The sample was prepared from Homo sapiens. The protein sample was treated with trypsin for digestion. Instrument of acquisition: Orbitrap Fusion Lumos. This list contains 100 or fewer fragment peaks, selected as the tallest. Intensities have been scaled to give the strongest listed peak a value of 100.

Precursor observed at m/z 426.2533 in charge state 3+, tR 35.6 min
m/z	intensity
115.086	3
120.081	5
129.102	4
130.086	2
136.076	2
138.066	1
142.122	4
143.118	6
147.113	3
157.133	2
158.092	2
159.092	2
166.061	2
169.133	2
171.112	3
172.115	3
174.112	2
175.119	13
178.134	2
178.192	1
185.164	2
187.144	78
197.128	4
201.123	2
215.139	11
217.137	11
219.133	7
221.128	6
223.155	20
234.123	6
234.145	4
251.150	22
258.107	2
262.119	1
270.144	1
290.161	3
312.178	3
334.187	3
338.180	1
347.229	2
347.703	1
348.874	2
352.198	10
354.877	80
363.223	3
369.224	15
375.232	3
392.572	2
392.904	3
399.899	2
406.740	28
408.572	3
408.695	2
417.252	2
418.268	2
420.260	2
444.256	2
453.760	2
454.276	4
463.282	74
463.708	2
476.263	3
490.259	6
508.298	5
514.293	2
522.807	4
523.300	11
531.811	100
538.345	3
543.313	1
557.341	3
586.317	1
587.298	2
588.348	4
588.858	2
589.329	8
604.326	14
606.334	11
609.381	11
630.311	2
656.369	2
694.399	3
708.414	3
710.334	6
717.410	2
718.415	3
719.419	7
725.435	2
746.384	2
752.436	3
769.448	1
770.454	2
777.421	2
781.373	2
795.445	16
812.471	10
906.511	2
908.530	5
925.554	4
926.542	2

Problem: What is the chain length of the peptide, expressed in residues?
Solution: The peptide is 11 residues long.

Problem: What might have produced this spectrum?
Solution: TIHLSSIRPPR (almost certain)

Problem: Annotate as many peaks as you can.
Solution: 531.811 is y9(2+), 354.877 is y9(3+), 187.144 is a2, 463.282 is y8(2+), 406.740 is y7(2+), 251.150 is int. IH, 223.155 is int. IH-CO, 795.445 is y7-NH3, 369.224 is y3, 175.119 is y1, 215.139 is b2, 523.300 is y9-NH3(2+), 812.471 is y7, 352.198 is b3, 508.298 is y4-NH3, 908.530 is b8, 588.348 is y10(2+), 925.554 is y8, 197.128 is b2-H2O, 454.276 is y8-H2O(2+), 522.807 is y9-H2O(2+), 752.436 is b7, 708.414 is y6-NH3, 334.187 is b3-H2O, 363.223 is y6(2+), 201.123 is int. LS, 444.256 is int. SSIR, 725.435 is y6, 392.572 is y10(3+), 158.092 is y1-NH3, 338.180 is int. HLS, 543.313 is b10-NH3(2+)
Apparently also in the isolation window: MLGEALSK, 2+, precursor 424.73. Ions: 147.113 is y1, 234.145 is y2, 347.229 is y3, 418.268 is y4, 604.326 is y6, 717.410 is y7